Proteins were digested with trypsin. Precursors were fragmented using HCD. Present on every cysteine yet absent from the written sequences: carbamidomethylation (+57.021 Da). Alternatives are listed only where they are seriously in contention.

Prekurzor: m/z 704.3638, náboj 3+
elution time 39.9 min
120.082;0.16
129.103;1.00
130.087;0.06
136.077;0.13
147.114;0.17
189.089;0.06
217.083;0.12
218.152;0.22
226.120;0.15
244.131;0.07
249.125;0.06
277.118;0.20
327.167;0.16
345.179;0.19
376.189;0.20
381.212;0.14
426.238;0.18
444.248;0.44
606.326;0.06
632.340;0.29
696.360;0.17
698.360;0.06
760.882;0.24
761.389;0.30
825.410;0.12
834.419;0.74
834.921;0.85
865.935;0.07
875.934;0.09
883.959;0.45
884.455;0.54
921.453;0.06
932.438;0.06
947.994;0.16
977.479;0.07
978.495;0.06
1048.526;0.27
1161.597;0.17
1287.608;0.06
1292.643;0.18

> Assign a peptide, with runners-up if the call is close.
TDKVFEVMLATDRSHYAK
Confidence: confident
Other candidates: none found

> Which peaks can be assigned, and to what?
  120.082 imm. F
  129.103 y1-H2O
  130.087 y1-NH3
  136.077 imm. Y
  147.114 y1
  189.089 a2
  217.083 b2
  218.152 y2
  244.131 internal-DK
  249.125 internal-FE-CO
  277.118 internal-FE
  327.167 b3-H2O
  345.179 b3
  376.189 internal-VFE
  381.212 y3
  426.238 b4-H2O
  444.248 b4
  632.340 y16 3+
  696.360 y12 2+
  698.360 precursor-H2O 3+
  760.882 y13 2+
  761.389 y13 2+ isotope
  825.410 y14-H2O 2+
  834.419 y14 2+
  834.921 y14 2+ isotope
  865.935 b15 2+
  883.959 y15 2+
  884.455 y15 2+ isotope
  947.994 y16 2+
  977.479 y8
  1048.526 y9
  1161.597 y10
  1292.643 y11